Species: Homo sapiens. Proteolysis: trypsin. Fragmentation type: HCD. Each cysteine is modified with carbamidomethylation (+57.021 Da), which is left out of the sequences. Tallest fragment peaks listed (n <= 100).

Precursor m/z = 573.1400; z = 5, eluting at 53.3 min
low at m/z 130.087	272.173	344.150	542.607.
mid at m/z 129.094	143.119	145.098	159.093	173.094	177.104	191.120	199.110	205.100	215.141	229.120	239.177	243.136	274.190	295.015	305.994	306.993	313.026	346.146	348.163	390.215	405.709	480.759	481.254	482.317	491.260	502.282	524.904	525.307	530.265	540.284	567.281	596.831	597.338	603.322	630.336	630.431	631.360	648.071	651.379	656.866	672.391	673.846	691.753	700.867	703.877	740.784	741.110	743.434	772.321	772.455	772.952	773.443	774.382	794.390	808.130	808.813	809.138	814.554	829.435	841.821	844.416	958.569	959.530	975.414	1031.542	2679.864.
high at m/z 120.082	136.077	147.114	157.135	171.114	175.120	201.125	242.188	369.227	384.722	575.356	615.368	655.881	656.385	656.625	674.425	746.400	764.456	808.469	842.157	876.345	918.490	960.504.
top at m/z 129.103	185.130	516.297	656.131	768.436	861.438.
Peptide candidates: {"LKPTMAFMSGKLKIKGNMALAIKLEK": "90%"}
Modifications: none
Chemical formula: C130H229N33O32S3
Theoretical neutral mass: 2860.6469 Da
Matched intensity: 24%
Backbone bonds with an ion: 11 of 25
Species: Homo sapiens
Measured neutral mass: 2860.664 Da
Residues the ladder does not order: L1-K2, S9-I14, K15-A19, L20-A21, I22-E25
Annotation:
y1: 147.11
y5: 630.43
y7: 814.55
y18+++: 648.07
y19+++: 691.75
y20+++: 740.78
y21+++: 764.46
y22+++: 808.13
y23+++: 841.82
y24^5: 524.90
b2: 242.19
b14+++: 516.30
y1-H2O: 129.10
y1-NH3: 130.09
Imm-F: 120.08
y23+++ iso1: 842.16